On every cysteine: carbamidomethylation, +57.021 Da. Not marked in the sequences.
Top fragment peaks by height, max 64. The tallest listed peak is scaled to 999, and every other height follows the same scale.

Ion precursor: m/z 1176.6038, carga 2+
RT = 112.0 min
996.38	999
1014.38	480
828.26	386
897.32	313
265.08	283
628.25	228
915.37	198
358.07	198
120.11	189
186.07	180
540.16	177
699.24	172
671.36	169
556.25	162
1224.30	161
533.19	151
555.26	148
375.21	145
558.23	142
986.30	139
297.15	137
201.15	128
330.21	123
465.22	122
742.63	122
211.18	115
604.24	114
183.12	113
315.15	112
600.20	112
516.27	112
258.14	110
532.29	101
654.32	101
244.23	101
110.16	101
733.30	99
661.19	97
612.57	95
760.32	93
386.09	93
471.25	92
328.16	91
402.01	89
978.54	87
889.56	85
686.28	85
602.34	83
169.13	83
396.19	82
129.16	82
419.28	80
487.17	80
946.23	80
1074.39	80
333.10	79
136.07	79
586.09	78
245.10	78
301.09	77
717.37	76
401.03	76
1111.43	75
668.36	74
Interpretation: LLTHYAESVPIFLSMAEGQFV, probability 99%
Modified residues: none | Monoisotopic mass: 2351.1872 Da | Precursor mass error: +2.5 ppm | Explained intensity: 43% | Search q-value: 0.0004 | Protein's organism: Salmonella phage
Fragment ions: [(265.08, "y2"), (328.16, "b3"), (465.22, "b4"), (628.25, "b5"), (699.24, "b6"), (828.26, "b7"), (915.37, "b8"), (1014.38, "b9"), (686.28, "b12++"), (897.32, "b8-H2O"), (996.38, "b9-H2O"), (600.20, "a5"), (671.36, "a6"), (120.11, "F immonium"), (136.07, "Y immonium")]

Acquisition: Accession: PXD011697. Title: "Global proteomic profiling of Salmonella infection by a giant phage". The biological source of the sample is Salmonella phage SPN3US. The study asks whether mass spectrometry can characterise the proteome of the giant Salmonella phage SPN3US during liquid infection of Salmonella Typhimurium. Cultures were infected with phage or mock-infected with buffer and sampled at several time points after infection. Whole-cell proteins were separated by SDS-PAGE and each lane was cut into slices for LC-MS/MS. Sample conditions: material: cells; medium: M9CA medium with glucose. The protein sample was treated with trypsin for digestion. Instrument = Orbitrap Fusion Lumos. The fragment scans are low resolution (about ±0.5 m/z).